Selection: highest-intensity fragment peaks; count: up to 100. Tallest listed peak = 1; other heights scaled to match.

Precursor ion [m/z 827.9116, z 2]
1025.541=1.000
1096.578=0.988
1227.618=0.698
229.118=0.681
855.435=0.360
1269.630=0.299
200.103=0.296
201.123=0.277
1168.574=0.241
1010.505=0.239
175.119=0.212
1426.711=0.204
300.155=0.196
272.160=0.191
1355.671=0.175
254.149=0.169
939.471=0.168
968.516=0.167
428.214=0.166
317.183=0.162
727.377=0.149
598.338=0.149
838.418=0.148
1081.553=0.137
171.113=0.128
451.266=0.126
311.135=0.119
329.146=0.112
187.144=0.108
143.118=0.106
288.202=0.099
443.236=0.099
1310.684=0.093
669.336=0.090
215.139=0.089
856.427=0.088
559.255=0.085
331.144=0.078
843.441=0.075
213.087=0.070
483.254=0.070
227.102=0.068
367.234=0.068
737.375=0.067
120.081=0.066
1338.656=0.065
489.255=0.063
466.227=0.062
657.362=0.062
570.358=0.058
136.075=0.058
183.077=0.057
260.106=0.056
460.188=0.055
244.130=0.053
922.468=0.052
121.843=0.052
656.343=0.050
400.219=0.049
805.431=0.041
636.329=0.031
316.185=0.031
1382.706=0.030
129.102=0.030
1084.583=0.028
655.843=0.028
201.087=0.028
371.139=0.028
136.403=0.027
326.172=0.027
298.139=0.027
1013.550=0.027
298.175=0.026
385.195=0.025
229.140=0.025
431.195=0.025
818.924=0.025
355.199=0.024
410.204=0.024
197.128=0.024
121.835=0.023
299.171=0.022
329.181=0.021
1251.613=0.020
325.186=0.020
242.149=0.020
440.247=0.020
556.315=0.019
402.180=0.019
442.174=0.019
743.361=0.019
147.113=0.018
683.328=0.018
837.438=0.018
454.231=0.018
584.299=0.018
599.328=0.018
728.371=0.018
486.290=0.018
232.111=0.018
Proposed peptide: VEAQMAGLQEFYLR (0.90)
Mods: none
Chemical formula: C74H115N19O22S
Calculated mass: 1653.8185 Da
Matched intensity: 66%
Bond coverage: 12 of 13
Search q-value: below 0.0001
Protein match: Biopolymer transporter ExbB (Pden_1405, A1B1W2)
Position in protein: 326-339
Measured neutral mass: 1653.809 Da
Order taken from the database: V1-E2
Annotation:
| m/z | ion |
|---|---|
| 1025.541 | y(8) |
| 1096.578 | y(9) |
| 1227.618 | y(10) |
| 229.118 | b(2) |
| 855.435 | y(6) |
| 200.103 | int(AQ) |
| 201.123 | a(2) |
| 175.119 | y(1) |
| 1426.711 | y(12) |
| 300.155 | b(3) |
| 272.160 | a(3) |
| 1355.671 | y(11) |
| 968.516 | y(7) |
| 428.214 | b(4) |
| 727.377 | y(5) |
| 598.338 | y(4) |
| 171.113 | int(GL) |
| 451.266 | y(3) |
| 311.135 | int(EAQ-H2O) |
| 329.146 | int(EAQ) |
| 143.118 | int(GL-CO) |
| 288.202 | y(2) |
| 669.336 | y(11)-H2O^2 |
| 559.255 | b(5) |
| 331.144 | int(AQM) |
| 120.081 | imm. F |
| 1338.656 | y(11)-NH3 |
| 136.075 | imm. Y |
| 183.077 | int(EA-H2O) |
| 260.106 | int(QM) |
| 460.188 | int(EAQM) |
| 400.219 | a(4) |
| 201.087 | int(EA) |
| 410.204 | b(4)-H2O |
| 299.171 | int(GLQ) |
| 242.149 | int(LQ) |
| 402.180 | int(AQMA) |
| 232.111 | int(QM-CO) |

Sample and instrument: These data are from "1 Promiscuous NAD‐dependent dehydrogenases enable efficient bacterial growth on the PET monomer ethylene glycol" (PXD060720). Species of origin: Paracoccus denitrificans SD1. Sample details: material: cells. Enzyme used for proteolysis: trypsin. Acquired on Orbitrap Exploris 480 with HCD.